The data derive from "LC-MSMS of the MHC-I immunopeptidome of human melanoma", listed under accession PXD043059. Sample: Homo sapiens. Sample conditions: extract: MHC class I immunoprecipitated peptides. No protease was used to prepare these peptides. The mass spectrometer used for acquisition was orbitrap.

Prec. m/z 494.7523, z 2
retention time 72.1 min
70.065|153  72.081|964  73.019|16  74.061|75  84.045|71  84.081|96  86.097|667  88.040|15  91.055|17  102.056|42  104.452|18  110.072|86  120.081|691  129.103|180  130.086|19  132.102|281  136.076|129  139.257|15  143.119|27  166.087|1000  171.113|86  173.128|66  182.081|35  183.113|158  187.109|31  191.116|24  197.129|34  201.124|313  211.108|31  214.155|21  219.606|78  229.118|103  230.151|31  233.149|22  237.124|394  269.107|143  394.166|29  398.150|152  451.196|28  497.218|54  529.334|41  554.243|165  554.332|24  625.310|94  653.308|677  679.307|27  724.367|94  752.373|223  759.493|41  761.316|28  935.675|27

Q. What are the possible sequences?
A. MHEVGVVAF
Conf.: 99%

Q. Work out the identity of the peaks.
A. y1 166.087, y2 237.124, b2 269.107, b3 398.150, b4 497.218, b5 554.243, b6 653.308, b7 752.373, a6 625.310, VA-CO internal 143.119, VA internal 171.113, EV-CO internal 201.124, EV-H2O internal 211.108, EV internal 229.118, V immonium 72.081, E-H2O immonium 84.045, E immonium 102.056, H immonium 110.072, F immonium 120.081

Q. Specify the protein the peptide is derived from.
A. Cell division cycle protein 16 homolog (CDC16, Q13042), residues 405 to 413.

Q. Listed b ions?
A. b2, b3, b4, b5, b6 and b7.

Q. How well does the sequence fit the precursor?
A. m/z (calc) = 494.7497; error = +5.3 ppm.

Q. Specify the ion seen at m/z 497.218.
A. m/z 497.218 corresponds to b4, i.e. the first 4 residues (MHEV), charge 1+.